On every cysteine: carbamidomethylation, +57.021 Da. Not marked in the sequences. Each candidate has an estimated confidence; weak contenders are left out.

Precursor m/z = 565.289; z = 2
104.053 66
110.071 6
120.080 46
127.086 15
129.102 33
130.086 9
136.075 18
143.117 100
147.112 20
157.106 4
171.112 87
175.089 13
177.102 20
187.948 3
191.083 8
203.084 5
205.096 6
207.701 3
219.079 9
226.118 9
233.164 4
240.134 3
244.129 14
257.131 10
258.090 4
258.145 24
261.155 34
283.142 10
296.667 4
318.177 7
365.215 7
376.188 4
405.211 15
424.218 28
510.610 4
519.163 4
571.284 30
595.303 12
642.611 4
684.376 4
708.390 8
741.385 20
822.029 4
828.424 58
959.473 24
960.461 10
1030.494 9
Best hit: VAMSGLFYNK (confident)
Mods: none
Explained intensity: 82%
Bonds covered: 9 of 9
Measured neutral mass: 1128.563 Da
Residues the ladder does not order: none
Annotated peaks: 104.053 -> M immonium, 120.080 -> F immonium, 129.102 -> y(1)-H2O, 130.086 -> y(1)-NH3, 136.075 -> Y immonium, 143.117 -> a(2), 147.112 -> y(1), 171.112 -> b(2), 175.089 -> AM-CO internal, 191.083 -> MS-CO internal, 203.084 -> AM internal, 219.079 -> MS internal, 240.134 -> SGL-H2O internal, 244.129 -> y(2)-NH3, 258.145 -> SGL internal, 261.155 -> y(2), 318.177 -> GLF internal, 405.211 -> SGLF internal, 424.218 -> y(3), 571.284 -> y(4), 684.376 -> y(5), 741.385 -> y(6), 828.424 -> y(7), 959.473 -> y(8), 1030.494 -> y(9)

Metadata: Proteins were digested with trypsin. Spectra from Q Exactive. Fragments with a clear isotope pattern were recalculated as singly charged ions.